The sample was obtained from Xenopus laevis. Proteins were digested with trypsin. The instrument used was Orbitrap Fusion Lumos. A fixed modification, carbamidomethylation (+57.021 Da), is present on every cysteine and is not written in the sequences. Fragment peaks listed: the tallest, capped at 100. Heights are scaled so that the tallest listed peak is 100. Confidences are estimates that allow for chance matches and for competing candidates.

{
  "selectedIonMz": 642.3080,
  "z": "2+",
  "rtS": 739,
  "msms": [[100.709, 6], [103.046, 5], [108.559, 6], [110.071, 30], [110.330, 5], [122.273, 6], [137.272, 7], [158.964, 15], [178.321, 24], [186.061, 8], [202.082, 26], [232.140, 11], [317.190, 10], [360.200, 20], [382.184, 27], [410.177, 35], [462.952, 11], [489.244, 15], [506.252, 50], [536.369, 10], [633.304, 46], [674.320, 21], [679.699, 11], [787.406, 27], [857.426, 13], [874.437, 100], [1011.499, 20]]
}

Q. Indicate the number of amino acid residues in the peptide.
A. A total of 13 residues.

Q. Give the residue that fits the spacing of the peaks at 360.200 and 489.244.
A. The difference is 129.044, which corresponds to glutamate (E), residue mass 129.043.

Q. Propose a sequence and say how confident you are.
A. SNAHSLNAEGAGR (0.99)

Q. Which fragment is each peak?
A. y2 232.140, y4 360.200, y5 489.244, y7 674.320, y8 787.406, y9 874.437, y10 1011.499, y10++ 506.252, b2 202.082, b4 410.177, a4 382.184, precursor-H2O++ 633.304, H immonium 110.071

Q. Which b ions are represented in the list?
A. b2 and b4.

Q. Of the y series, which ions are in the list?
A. y2, y4, y5, y7, y8, y9 and y10.

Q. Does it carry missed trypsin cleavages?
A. None.

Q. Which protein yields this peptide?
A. Protein Wiz isoform X1 (wiz.L, A0A8J0ULA0), residues 341 to 353 (other genes whose proteins hold it: 1).